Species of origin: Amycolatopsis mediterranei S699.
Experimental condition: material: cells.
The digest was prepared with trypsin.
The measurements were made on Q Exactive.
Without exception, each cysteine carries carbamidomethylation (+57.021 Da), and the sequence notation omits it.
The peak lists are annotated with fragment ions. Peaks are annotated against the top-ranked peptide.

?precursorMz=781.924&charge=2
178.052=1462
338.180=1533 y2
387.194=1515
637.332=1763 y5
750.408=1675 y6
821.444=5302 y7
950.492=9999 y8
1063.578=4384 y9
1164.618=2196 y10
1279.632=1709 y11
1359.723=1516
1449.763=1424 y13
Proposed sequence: IGLDTIEALAVEYR
Estimated confidence: very strong, 99%
Modifications: none; Backbone bonds with an ion: 9 of 13; Species: Amycolatopsis mediterranei